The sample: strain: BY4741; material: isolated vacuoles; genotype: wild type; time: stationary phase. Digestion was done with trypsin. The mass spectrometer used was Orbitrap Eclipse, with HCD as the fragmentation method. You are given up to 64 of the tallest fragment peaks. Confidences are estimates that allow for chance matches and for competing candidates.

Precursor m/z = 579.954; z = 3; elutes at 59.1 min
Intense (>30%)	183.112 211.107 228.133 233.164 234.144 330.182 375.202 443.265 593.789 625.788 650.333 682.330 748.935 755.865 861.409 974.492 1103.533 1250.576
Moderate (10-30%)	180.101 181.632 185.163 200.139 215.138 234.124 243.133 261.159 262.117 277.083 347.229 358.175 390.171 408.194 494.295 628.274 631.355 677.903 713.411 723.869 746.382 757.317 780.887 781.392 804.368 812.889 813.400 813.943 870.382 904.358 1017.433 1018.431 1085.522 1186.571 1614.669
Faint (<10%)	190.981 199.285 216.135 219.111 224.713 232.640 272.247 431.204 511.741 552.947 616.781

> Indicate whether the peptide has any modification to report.
Yes. What should be reported: oxidation on M5.

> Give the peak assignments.
y2 +SK 234.14, y3 +I 347.23, y4 +F 494.30, y5 +H 631.36, y6 +D 746.38, y7 +D 861.41, y7++ 431.20, y8 +I 974.49, y9 +E 1103.53, y10 +M(ox) 1250.58, y10++ 625.79, y11++ +L 682.33, y12++ +F 755.87, y13++ +N 812.89, b2 +LN 228.13, b3 +F 375.20, y2-H2O 216.14, y9-H2O 1085.52, y10-CH4SO 1186.57, y10-CH4SO++ 593.79, y10-H2O++ 616.78, y11-CH4SO++ 650.33, y12-CH4SO++ 723.87, y13-CH4SO++ 780.89, y13-NH3++ 804.37, b2-NH3 211.11, b3-NH3 358.18, a2 200.14, int EI-CO 215.14, int FL-CO 233.16, int NF-CO 234.12, int EI 243.13, int FL 261.16, int NF 262.12, int M(ox)E 277.08, int LM(ox)E 390.17, int FLM(ox) 408.19, y13-CH4SO++ isotope 781.39

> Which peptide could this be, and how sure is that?
- LNFLM(ox)EIDDHFISK: near certain

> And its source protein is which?
Myosin tail region-interacting protein MTI1 (BBC1, P47068), residues 930 to 943.